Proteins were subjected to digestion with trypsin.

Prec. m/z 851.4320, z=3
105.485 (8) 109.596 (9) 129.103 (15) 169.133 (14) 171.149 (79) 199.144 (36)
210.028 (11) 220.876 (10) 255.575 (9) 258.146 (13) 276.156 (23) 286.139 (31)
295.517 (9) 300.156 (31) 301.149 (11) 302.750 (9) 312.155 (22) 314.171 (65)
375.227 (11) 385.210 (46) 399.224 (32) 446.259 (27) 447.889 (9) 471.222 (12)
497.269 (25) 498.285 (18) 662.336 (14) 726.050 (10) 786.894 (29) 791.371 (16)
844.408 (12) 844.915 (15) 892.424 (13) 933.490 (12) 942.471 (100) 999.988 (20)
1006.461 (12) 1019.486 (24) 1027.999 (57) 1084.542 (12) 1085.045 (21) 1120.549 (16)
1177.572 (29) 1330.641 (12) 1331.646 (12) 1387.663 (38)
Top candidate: VVDALGNPVDGK(+57.02)GPLGNTETDAVEK - possible
Neutral mass: 2551.274 Da
Fragment matches: 129.103 (y1-H2O), 171.149 (a2), 199.144 (b2), 258.146 (y2-H2O), 276.156 (y2), 286.139 (VDA internal), 300.156 (DAL internal), 312.155 (PVD internal), 314.171 (b3), 375.227 (y3), 385.210 (b4), 399.224 (VDAL internal), 446.259 (y4), 498.285 (b5), 662.336 (y6), 786.894 (y15^2+), 791.371 (y7), 844.408 (y16^2+), 844.915 (y16^2+ isotope), 892.424 (y8), 942.471 (y18^2+), 1006.461 (y9), 1019.486 (y20-NH3^2+), 1027.999 (y20^2+), 1084.542 (y21^2+), 1085.045 (y21^2+ isotope), 1177.572 (y23^2+), 1330.641 (y13), 1331.646 (y13 isotope)